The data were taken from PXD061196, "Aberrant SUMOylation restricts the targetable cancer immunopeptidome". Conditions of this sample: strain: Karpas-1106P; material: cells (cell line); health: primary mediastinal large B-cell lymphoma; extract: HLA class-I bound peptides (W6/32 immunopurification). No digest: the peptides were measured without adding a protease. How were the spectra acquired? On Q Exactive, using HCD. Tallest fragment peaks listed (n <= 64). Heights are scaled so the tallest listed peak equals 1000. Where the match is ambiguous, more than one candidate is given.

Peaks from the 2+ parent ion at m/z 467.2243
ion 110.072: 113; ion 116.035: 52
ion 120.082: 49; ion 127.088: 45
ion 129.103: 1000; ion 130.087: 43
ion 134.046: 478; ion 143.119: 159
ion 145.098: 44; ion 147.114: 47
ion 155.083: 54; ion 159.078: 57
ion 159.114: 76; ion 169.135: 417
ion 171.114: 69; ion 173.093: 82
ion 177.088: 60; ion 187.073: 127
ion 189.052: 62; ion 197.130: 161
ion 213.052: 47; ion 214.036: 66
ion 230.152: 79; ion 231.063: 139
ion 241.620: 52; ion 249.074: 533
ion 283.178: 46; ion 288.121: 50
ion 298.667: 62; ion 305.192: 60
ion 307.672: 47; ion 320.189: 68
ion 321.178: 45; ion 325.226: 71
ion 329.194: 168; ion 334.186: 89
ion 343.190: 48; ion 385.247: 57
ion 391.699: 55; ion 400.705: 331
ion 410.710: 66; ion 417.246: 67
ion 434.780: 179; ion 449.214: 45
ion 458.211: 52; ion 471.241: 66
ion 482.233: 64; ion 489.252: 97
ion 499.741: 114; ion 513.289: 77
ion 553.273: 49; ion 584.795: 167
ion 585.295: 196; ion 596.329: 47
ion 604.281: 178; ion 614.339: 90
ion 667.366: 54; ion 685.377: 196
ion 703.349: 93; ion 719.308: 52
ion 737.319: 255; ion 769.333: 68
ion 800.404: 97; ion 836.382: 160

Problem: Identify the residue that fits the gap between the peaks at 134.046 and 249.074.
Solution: gap=115.028; residue=aspartate (D); residue mass=115.027

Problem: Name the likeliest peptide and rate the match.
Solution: PVKGMTADD, probability 0.99

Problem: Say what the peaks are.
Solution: 249.074 = y2, 134.046 = y1, 169.135 = a2, 400.705 = b8^2, 737.319 = y7, 685.377 = b7, 197.130 = b2, 836.382 = y8, 231.063 = y2-H2O, 187.073 = internal AD, 800.404 = b8, 614.339 = b6, 334.186 = b7-H2O^2, 173.093 = internal TA, 513.289 = b5, 325.226 = b3, 298.667 = b6-H2O^2, 159.078 = internal AD-CO, 391.699 = b8-H2O^2, 667.366 = b7-H2O, 155.083 = internal TA-H2O, 116.035 = y1-H2O, 719.308 = y7-H2O, 288.121 = internal TAD, 343.190 = b7^2, 307.672 = b6^2, 596.329 = b6-H2O, 145.098 = internal TA-CO

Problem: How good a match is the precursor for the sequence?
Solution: The theoretical value, m/z 467.2209, yields a relative error of +7.2 ppm.

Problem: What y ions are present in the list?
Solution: y1, y2, y7 and y8.

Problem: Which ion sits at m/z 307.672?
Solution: The ion b6^2 gives the peak at m/z 307.672; it corresponds to the first 6 residues (PVKGMT), charge 2+.